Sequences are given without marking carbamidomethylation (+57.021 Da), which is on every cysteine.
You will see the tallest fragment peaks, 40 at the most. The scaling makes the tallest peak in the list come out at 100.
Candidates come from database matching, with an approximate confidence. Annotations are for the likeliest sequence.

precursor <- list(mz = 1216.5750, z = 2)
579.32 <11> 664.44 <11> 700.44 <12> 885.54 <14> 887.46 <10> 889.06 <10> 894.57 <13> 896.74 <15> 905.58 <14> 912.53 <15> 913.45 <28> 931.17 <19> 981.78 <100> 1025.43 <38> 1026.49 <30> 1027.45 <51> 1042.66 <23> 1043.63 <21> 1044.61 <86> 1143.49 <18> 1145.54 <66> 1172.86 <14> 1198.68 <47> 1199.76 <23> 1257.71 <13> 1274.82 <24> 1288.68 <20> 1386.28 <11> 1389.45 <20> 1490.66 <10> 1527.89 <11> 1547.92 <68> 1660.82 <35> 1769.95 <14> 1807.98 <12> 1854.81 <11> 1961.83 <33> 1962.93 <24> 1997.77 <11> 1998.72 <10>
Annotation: 981.78 (y17++), 1547.92 (y13), 1660.82 (y14), 1961.83 (y17), 1274.82 (y10), 1962.93 (y17 isotope), 1042.66 (y8), 1389.45 (y11), 1143.49 (y9), 905.58 (y7), 885.54 (b9), 1257.71 (y10-NH3), 1807.98 (y15), 1527.89 (b15), 1997.77 (b19), 664.44 (y5), 1998.72 (b19 isotope), 1490.66 (y12), 887.46 (y7-H2O)
Hits:
- VNAVSPGFIGTDMTHQINDEMR (0.99)
Molecular formula: C102H162N30O35S2
Error: +3.9 ppm
Share of listed intensity explained: 45%
Bond coverage: 12 of 21
Protein: 3-oxoacyl-[acyl-carrier-protein] reductase (fabG, Q1D341)
Protein's organism: Myxococcus xanthus
Observed mass: 2431.135 Da
Order taken from the database: V1-S5, P6-G7, Q16-I17, N18-D19, E20-R22

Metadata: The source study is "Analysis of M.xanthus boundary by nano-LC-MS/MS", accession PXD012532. Taxonomy: Myxococcus xanthus DK 1622. Recorded for this sample: strain: DK1622; material: colony cells from interaction zone; medium: CTT agar (1.5%); pairing: wild type with wild type (non-boundary); genotype: wild type. The peptides come from proteins digested with trypsin. MS instrument: LTQ Orbitrap Velos | fragmentation: CID. Fragment tolerance: 0.5 m/z.